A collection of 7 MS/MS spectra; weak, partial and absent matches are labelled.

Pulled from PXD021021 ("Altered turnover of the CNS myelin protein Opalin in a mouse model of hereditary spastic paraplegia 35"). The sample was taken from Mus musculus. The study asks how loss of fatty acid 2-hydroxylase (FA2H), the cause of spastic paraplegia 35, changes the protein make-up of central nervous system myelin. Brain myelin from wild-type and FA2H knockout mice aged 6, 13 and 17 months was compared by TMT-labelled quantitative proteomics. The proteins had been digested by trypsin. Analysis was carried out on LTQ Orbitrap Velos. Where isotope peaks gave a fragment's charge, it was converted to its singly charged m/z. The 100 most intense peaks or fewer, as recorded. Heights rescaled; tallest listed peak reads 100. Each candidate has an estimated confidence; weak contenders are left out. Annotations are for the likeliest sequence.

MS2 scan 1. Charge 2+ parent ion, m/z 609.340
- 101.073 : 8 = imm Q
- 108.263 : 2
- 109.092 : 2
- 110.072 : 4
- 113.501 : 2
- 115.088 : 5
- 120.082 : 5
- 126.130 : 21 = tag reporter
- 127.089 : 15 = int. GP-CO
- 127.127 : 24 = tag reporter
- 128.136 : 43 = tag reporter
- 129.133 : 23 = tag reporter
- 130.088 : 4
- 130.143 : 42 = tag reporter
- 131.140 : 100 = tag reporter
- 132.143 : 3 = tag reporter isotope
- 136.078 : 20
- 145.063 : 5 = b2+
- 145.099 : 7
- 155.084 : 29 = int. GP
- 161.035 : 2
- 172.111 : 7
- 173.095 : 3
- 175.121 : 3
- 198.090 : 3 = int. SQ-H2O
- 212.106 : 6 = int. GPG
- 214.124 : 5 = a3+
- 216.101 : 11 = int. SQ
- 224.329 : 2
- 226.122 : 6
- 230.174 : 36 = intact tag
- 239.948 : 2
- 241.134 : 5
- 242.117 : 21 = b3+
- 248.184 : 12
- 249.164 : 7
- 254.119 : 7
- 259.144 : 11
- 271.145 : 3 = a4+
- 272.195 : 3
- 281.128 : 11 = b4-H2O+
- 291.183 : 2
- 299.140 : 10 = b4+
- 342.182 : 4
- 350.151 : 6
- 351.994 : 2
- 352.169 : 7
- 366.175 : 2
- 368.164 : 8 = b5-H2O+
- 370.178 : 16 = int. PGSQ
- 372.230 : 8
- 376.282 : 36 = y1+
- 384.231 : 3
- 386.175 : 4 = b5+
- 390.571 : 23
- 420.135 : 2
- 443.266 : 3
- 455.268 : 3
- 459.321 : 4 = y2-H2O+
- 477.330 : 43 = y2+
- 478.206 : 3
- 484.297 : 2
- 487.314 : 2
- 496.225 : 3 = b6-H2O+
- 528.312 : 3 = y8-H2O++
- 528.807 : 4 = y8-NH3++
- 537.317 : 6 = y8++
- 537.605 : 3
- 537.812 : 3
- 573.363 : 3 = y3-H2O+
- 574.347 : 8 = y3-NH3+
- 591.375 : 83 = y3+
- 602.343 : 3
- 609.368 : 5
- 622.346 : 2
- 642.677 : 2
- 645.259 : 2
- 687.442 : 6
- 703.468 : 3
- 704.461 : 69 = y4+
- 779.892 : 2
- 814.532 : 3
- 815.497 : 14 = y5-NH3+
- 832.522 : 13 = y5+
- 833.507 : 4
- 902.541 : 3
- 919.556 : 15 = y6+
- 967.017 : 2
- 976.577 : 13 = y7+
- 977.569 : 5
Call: SGPGSQLNTK(tmt) (99%)
Formula: C48[13C]4H89N14[15N]O18
Source protein: Intersectin-1 (Itsn1, Q9Z0R4)
Protein positions: 188-197

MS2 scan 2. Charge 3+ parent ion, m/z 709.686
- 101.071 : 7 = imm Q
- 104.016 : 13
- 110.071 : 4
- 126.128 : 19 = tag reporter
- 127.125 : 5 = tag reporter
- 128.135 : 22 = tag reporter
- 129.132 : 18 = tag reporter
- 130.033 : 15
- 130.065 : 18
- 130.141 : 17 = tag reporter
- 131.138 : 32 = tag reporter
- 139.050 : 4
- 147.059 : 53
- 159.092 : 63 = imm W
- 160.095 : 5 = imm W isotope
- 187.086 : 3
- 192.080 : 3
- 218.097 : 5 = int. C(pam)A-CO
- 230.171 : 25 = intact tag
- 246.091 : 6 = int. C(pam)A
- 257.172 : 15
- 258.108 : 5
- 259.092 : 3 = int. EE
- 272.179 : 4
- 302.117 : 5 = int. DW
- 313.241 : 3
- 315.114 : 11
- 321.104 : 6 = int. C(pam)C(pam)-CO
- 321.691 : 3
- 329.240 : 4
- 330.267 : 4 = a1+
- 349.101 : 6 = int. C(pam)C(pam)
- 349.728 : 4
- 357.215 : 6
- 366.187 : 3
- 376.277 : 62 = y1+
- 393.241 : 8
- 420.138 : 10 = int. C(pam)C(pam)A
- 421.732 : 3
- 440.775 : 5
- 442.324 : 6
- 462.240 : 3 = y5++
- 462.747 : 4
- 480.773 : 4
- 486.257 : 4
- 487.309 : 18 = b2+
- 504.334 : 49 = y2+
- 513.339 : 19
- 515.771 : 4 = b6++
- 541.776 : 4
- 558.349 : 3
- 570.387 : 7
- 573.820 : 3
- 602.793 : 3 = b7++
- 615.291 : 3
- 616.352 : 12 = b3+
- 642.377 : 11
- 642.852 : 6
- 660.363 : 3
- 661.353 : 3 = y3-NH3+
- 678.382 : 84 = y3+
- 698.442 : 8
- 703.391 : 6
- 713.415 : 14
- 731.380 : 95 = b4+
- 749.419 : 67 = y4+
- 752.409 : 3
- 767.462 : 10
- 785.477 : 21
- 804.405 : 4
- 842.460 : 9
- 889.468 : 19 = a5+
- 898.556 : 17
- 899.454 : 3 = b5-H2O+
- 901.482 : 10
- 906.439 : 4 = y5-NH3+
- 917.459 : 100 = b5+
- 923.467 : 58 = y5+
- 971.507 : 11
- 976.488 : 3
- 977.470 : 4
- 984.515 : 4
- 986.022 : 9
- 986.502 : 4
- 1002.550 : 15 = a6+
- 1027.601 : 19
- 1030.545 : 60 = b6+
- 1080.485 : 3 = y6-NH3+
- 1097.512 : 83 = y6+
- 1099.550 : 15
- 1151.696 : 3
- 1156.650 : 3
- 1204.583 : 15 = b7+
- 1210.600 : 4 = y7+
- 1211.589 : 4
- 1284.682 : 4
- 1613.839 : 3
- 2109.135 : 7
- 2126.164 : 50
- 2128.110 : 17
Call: K(tmt)EEDWIC(pam)C(pam)AC(pam)QK(tmt) (98%)
Formula: C85[13C]8H149N21[15N]2O27S3
Source protein: Myelin-associated oligodendrocyte basic protein (Mobp, Q9D2P8)
Protein positions: 56-67

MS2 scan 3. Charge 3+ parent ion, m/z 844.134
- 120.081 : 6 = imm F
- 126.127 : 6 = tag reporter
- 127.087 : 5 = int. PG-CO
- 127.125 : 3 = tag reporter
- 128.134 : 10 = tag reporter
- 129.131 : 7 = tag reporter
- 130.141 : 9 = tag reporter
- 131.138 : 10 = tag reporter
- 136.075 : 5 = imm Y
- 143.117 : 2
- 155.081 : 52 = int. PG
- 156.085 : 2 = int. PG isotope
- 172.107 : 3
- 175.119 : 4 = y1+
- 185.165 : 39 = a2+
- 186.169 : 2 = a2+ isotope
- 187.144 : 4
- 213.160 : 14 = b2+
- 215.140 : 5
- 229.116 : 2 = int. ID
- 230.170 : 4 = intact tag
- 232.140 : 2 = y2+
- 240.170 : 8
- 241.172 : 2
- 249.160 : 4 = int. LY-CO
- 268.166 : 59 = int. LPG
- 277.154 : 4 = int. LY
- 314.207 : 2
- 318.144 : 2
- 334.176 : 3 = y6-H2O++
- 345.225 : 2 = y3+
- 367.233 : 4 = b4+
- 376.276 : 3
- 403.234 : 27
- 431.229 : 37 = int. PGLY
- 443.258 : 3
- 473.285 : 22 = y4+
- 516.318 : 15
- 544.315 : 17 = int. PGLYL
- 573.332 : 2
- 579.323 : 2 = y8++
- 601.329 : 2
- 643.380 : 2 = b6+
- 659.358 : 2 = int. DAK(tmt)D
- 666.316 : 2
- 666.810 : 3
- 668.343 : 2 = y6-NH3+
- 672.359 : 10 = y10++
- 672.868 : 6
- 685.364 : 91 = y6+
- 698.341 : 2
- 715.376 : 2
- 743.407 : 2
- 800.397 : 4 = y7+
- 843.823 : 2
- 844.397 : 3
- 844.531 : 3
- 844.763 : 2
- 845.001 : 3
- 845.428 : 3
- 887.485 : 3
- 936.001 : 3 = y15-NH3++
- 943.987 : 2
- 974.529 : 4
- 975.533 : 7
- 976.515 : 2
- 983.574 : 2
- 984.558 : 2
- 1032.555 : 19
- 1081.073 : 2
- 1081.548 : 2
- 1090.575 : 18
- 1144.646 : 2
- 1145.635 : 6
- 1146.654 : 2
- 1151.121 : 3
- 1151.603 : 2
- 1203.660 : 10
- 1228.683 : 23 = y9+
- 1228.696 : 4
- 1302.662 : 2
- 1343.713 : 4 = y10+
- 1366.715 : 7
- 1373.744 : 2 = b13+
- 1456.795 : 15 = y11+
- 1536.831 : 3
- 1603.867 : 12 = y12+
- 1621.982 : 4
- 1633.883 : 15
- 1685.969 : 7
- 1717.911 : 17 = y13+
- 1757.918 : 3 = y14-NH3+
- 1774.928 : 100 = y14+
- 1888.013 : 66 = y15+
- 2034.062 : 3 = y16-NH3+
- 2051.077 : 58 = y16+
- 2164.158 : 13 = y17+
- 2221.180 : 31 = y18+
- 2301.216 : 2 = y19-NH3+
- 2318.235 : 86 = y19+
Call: VLPGLYLGNFIDAK(tmt)DPDQLGR (99%)
Formula: C113[13C]4H185N28[15N]O33
Source protein: Dual specificity protein phosphatase 15 (Dusp15, Q8R4V2)
Protein positions: 8-28

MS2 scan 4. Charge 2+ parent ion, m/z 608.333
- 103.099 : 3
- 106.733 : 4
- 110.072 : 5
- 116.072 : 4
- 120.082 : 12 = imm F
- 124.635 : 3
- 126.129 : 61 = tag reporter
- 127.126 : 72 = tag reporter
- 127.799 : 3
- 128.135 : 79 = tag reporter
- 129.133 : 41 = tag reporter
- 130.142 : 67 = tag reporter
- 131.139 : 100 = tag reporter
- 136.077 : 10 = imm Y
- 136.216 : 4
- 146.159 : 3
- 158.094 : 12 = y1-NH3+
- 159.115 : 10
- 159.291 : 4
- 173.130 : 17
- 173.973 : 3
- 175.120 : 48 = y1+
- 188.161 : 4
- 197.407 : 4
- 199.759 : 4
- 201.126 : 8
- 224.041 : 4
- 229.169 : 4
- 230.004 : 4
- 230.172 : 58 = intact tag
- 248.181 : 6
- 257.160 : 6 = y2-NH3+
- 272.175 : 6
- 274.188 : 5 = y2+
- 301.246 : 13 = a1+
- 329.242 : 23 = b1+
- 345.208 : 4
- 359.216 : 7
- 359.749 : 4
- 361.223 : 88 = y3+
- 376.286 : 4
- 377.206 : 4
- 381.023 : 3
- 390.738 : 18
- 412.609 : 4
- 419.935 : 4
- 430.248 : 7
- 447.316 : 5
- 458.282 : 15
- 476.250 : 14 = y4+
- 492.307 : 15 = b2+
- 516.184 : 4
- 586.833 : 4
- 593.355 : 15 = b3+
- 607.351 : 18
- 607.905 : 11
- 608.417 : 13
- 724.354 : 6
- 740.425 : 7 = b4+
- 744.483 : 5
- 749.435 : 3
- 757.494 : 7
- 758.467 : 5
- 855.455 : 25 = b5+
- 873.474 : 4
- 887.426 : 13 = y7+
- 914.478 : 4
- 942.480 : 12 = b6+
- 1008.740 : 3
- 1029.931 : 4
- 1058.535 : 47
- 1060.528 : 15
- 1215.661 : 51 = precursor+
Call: (tmt)-VYTFN(deam)SVR (99%)
Formula: C53[13C]4H87N12[15N]O16

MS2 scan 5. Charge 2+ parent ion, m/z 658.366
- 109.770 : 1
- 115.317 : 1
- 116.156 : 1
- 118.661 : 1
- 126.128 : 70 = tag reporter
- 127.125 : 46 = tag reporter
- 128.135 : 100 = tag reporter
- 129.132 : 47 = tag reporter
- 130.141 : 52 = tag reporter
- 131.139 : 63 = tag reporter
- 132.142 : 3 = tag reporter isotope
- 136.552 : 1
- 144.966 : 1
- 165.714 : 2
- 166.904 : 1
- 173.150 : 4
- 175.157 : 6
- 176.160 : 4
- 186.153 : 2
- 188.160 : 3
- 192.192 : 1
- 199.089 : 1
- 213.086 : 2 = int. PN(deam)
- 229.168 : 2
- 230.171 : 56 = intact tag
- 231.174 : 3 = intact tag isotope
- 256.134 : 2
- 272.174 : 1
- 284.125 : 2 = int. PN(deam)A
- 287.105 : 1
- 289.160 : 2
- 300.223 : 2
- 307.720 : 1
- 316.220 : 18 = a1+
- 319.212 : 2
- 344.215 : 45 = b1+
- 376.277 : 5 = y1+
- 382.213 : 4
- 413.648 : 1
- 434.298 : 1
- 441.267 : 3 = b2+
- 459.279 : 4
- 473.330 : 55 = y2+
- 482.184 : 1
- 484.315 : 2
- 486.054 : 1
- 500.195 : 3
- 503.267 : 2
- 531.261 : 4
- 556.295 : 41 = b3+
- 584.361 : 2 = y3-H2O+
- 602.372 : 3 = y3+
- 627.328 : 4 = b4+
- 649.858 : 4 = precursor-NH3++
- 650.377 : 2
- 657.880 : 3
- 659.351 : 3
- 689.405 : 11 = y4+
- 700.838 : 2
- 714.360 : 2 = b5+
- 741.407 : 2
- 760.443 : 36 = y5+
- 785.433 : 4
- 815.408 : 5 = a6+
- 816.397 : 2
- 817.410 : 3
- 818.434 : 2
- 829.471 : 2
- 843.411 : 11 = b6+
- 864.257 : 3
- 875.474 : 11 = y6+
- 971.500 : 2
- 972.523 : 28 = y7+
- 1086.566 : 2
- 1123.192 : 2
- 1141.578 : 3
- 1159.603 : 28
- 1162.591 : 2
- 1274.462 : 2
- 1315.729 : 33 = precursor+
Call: (tmt)-NPN(deam)ASEPK(tmt) (99%)
Formula: C51[13C]8H96N12[15N]2O19
Source protein: Sodium/potassium-transporting ATPase subunit alpha-1 (Atp1a1, Q8VDN2)
Protein positions: 495-502

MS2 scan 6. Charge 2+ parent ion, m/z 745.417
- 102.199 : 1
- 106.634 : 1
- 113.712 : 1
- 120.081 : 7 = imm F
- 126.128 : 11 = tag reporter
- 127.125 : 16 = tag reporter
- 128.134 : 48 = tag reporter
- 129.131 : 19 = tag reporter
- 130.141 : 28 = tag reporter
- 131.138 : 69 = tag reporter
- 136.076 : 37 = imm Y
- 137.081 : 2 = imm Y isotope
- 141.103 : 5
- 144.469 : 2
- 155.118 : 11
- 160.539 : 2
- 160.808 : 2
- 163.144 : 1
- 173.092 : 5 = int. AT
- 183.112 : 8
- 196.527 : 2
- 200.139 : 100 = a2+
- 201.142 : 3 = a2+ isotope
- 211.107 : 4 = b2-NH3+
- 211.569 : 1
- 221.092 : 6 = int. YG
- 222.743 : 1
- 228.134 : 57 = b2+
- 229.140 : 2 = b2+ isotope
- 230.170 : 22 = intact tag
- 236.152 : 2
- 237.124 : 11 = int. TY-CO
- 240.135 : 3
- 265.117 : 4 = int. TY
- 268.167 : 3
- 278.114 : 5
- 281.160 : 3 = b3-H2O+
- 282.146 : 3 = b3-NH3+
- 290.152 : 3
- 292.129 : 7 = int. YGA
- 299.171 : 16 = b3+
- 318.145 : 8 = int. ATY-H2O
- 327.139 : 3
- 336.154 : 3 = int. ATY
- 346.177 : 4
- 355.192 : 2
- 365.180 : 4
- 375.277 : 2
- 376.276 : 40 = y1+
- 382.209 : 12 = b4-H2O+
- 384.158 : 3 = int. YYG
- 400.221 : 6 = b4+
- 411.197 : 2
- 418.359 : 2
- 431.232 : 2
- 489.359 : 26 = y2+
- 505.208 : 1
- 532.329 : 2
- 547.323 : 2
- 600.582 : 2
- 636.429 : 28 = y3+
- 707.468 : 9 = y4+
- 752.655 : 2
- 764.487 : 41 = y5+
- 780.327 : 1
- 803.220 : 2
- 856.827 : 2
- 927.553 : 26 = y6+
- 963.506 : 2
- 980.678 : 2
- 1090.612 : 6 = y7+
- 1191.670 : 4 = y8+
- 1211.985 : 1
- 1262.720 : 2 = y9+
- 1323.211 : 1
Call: NIATYYGAFIK(tmt) (99%)
Formula: C69[13C]4H109N14[15N]O18

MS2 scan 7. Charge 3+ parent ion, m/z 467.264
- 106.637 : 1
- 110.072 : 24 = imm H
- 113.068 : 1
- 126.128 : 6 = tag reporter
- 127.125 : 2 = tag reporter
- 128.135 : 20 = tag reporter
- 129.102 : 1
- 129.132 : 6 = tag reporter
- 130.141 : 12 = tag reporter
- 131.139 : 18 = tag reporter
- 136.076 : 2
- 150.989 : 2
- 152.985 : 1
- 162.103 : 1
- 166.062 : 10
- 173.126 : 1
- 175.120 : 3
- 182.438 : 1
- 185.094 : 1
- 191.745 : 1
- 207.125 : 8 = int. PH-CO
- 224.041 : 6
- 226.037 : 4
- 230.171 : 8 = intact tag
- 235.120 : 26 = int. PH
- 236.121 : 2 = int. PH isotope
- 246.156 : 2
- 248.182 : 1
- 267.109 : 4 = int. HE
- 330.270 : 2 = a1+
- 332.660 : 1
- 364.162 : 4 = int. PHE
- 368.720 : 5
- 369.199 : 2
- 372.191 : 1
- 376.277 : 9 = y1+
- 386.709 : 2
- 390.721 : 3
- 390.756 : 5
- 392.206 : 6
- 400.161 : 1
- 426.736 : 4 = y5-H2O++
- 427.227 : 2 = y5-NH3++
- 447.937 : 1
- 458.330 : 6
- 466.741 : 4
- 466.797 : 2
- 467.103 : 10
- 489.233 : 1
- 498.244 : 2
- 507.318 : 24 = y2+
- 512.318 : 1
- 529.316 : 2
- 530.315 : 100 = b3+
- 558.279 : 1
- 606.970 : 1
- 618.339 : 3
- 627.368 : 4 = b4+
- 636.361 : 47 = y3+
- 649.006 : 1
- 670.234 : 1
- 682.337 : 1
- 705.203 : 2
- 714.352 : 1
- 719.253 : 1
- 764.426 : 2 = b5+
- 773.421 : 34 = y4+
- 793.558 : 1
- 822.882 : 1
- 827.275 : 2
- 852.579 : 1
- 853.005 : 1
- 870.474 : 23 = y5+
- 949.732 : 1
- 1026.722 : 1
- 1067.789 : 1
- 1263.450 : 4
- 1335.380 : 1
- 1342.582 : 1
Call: (tmt)-KGDPHEMK(tmt) (50%) / K(tmt)GDPHEMK(tmt) (30%)
Same sequence; the site is what is uncertain.
Source protein: NADH dehydrogenase [ubiquinone] 1 alpha subcomplex subunit 10, mitochondrial (Ndufa10, Q99LC3)
Protein positions: 221-228